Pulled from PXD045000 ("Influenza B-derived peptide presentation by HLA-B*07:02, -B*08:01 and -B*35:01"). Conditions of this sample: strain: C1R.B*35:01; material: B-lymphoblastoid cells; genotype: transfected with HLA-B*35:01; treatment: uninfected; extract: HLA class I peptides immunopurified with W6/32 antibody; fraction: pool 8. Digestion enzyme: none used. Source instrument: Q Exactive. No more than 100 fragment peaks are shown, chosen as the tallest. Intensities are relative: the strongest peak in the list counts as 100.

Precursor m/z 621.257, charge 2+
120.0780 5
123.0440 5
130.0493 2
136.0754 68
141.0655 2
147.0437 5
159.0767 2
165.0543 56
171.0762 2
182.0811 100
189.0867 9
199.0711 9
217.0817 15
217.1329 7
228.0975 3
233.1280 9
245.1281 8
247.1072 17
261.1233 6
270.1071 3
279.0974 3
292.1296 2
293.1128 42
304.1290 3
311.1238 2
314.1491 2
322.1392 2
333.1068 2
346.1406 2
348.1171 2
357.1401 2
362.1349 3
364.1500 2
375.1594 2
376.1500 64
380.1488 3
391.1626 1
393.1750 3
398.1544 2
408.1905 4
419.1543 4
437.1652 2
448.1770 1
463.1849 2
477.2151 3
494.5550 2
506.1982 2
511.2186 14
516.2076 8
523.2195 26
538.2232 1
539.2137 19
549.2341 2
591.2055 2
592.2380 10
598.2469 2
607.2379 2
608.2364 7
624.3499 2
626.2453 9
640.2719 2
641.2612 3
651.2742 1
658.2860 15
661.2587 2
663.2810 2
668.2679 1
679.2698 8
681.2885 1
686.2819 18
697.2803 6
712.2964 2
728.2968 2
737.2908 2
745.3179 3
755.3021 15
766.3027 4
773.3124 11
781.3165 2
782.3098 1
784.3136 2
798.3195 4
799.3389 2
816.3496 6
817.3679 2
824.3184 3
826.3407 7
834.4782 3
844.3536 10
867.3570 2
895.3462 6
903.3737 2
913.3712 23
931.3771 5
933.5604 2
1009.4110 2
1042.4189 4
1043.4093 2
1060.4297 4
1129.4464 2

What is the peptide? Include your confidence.
FPYDYSASEY
Reliability: almost certain

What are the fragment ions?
{"y1": 182.0811, "y2": 311.1238, "y3": 398.1544, "b2": 245.1281, "b3": 408.1905, "b4": 523.2195, "b5": 686.2819, "b6": 773.3124, "b7": 844.3536, "b8": 931.3771, "b9": 1060.4297, "y2-18": 293.1128, "y3-18": 380.1488, "b5-18": 668.2679, "b6-18": 755.3021, "b7-18": 826.3407, "b8-18": 913.3712, "b9-18": 1042.4189, "a2": 217.1329, "a5": 658.2860, "a6": 745.3179, "int. SA-18": 141.0655, "int. SA": 159.0767, "int. SE-28": 189.0867, "int. SE-18": 199.0711, "int. SE": 217.0817, "int. PY-28": 233.1280, "int. PY": 261.1233, "int. YD": 279.0974, "int. YSA-18": 304.1290, "int. YSA": 322.1392, "int. PYD": 376.1500, "int. DYSA": 437.1652, "int. PYDY": 539.2137, "int. PYDYS": 626.2453, "int. PYDYSA": 697.2803, "F immonium": 120.0780, "Y immonium": 136.0754}

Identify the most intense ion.
For m/z 182.0811, the assignment is y1: the last residue (Y), charge 1+.

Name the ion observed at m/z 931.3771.
It is b8 at m/z 931.3771: the first 8 residues (FPYDYSAS), charge 1+.

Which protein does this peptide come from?
Stearoyl-CoA desaturase (SCD, O00767), residues 304 to 313.